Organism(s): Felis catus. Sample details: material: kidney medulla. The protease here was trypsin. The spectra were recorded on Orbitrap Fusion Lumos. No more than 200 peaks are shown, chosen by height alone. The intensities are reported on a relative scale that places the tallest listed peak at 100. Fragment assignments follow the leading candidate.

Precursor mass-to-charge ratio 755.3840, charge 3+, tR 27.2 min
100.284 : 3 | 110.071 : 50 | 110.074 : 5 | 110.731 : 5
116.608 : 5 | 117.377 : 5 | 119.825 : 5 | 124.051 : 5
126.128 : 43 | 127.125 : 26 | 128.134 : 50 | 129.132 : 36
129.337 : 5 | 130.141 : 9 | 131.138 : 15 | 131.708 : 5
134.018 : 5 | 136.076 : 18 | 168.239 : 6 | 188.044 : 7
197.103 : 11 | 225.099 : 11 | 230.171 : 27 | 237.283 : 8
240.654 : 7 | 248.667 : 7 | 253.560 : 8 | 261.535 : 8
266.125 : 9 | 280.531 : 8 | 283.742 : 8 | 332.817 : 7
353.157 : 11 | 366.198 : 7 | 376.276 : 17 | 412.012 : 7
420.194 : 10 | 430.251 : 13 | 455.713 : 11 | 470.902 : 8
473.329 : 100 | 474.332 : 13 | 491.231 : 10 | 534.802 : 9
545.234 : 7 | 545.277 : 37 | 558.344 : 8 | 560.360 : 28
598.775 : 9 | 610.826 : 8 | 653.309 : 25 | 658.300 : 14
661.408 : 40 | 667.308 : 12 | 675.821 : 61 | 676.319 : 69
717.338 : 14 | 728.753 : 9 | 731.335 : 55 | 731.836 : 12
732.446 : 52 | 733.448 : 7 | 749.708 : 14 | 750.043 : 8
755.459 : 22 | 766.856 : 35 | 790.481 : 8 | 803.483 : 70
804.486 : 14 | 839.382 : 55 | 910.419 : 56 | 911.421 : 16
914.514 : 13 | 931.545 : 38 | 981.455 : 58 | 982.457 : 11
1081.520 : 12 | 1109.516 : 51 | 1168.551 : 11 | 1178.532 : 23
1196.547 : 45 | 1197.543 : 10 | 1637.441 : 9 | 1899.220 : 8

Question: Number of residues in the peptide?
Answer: 17 residues long.

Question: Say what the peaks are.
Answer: 376.28 y1 +K[TMT6plex]; 473.33 y2 +P; 560.36 y3 +S; 661.41 y4 +T; 732.45 y5 +A; 803.48 y6 +A; 931.55 y7 +Q; 534.80 y8^2 +H; 430.25 b2 +[TMT6plex]-AE; 545.28 b3 +D; 676.32 b4 +M; 839.38 b5 +Y; 910.42 b6 +A; 981.46 b7 +A; 1109.52 b8 +Q; 1196.55 b9 +S; 667.31 b10^2 +H; 731.34 b11^2 +Q; 766.86 b12^2 +A; 914.51 y7-17; 1178.53 b9-18; 1081.52 a8; 1168.55 a9; 749.71 precursor-17^3; 197.10 int. SH-28; 225.10 int. SH; 266.13 int. HQ; 353.16 int. QSH; 110.07 immonium H; 136.08 immonium Y; 230.17 cleaved tag; 126.13 reporter; 127.13 reporter; 128.13 reporter; 129.13 reporter; 130.14 reporter; 131.14 reporter; 474.33 y2 M+1; 731.84 b11^2 M+1; 733.45 y5 M+1; 750.04 precursor-17^3 M+1; 804.49 y6 M+1; 911.42 b6 M+1; 982.46 b7 M+1; 1197.54 b9 M+1

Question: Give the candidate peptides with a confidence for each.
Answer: [TMT6plex]-AEDMYAAQSHQAATSPK[TMT6plex] (high)

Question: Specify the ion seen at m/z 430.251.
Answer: Peak m/z 430.251 -> b2: the first 2 residues (AE), charge 1+.

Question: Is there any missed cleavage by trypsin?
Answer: No missed cleavages.